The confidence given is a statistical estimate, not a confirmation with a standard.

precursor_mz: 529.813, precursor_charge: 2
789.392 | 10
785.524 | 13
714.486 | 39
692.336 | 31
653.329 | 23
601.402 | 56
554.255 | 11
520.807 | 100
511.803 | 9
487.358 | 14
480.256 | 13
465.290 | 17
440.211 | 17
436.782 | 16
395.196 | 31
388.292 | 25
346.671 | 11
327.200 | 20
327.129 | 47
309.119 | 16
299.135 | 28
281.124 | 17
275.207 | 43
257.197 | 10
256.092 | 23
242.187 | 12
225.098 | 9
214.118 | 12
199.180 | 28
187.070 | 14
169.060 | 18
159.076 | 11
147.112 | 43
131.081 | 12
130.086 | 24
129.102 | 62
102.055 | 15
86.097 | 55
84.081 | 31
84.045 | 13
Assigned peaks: y1+ +K (147.112), y2+ +K (275.207), y3+ +I (388.292), y4+ +V (487.358), y5+ +N (601.402), y6+ +L (714.486), y7+ +A (785.524), y8++ +S (436.782), y9++ +G (465.290), b2+ +EG (187.070), y1-H2O+ (129.102), y1-NH3+ (130.086), y2-H2O+ (257.197), b2-H2O+ (169.060), b3-H2O+ (256.092), b4-H2O+ (327.129), b5-H2O+ (440.211), b6-H2O+ (554.255), b7-H2O+ (653.329), a1+ (102.055), a2+ (159.076), parent-H2O++ (520.807), int NV (214.118), int IK (242.187), int LNV (327.200), E-H2O immonium (84.045), K-NH3 immonium (84.081), L/I immonium (86.097)
Top hit: EGSALNVIKK (0.99)
Monoisotopic mass: 1057.6132 Da
Bonds covered: 9 of 9
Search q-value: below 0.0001
Protein: Aconitate hydratase A (V1I91_20500, A0ABU7J106)
Measured neutral mass: 1057.611 Da
Order not fixed by the main ion series: none

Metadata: The analysed material came from Maribacter sp. MAR_2009_72. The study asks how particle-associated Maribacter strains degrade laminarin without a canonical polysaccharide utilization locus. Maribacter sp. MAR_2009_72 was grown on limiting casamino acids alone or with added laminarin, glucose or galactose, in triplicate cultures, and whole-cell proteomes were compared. Conditions of this sample: strain: MAR_2009_72 (DSM 29384); material: cells; medium: HaHa_100V with 0.3 g/L casamino acids; treatment: galactose; dose: 2 g/L; time: harvest at OD600 0.25. Protein cleavage by trypsin. Tandem mass spectra were obtained on Q Exactive HF by means of HCD fragmentation.